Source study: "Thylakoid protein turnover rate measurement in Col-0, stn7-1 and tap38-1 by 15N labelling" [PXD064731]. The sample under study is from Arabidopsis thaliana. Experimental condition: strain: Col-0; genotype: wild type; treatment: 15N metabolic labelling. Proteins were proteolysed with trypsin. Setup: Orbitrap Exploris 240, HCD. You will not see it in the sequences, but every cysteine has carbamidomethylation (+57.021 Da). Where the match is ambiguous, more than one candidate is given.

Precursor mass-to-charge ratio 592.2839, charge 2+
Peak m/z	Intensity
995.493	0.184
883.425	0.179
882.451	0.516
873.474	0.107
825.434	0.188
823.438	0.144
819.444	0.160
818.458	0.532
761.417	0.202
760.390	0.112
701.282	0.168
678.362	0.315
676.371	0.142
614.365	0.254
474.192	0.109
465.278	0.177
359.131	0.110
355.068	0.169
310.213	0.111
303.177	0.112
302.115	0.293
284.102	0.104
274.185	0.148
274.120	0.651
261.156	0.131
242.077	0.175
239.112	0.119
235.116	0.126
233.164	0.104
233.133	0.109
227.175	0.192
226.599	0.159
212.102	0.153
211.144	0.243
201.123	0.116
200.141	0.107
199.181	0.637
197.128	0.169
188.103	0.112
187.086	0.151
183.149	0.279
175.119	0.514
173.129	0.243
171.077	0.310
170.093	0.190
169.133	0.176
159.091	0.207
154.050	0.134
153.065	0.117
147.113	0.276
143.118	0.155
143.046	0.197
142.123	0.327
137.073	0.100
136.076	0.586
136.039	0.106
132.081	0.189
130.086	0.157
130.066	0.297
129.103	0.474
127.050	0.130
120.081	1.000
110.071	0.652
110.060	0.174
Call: DWGFSGVM[Oxidation]LR - strong
Explained intensity: 31%
Measured neutral mass: 1182.553 Da
Order not shown by the fragments: D1-W2, S5-L9
Matched peaks: 175.119: y1 | 678.362: y6 | 825.434: y7 | 882.451: y8 | 302.115: b2 | 359.131: b3 | 614.365: y6-64 | 818.458: y8-64 | 284.102: b2-18 | 274.120: a2 | 120.081: imm F | 159.091: imm W